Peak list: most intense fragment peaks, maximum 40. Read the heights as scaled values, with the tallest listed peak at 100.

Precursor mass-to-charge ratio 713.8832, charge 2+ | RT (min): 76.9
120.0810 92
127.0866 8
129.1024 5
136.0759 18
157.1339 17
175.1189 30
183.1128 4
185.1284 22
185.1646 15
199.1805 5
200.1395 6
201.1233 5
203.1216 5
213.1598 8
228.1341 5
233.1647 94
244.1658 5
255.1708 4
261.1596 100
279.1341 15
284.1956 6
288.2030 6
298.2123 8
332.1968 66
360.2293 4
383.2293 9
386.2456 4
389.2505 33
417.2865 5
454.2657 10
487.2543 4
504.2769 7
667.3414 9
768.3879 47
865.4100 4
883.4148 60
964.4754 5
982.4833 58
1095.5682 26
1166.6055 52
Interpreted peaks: 120.0810 [imm(F)] | 136.0759 [imm(Y)] | 157.1339 [internal LA-28] | 175.1189 [y1] | 185.1284 [internal LA] | 185.1646 [internal LV-28] | 213.1598 [internal LV] | 233.1647 [a2] | 261.1596 [b2] | 284.1956 [internal ALV] | 288.2030 [y2] | 298.2123 [internal LAL] | 332.1968 [b3] | 389.2505 [y3] | 487.2543 [y4-17] | 504.2769 [y4] | 667.3414 [y5] | 768.3879 [y6] | 865.4100 [y7-18] | 883.4148 [y7] | 964.4754 [y8-18] | 982.4833 [y8] | 1095.5682 [y9] | 1166.6055 [y10]
Peptide candidates: {"FLALVDTYDTLR": "very high, 99%"}
PTMs: none
Chemical formula: C66H103N15O20
Monoisotopic mass: 1425.7504 Da
Bonds covered: 10 of 11
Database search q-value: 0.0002
Residues whose order the peaks leave open: F1-L2

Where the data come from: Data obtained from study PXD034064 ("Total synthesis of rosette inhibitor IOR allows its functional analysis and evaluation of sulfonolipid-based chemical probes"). The digesting enzyme was trypsin.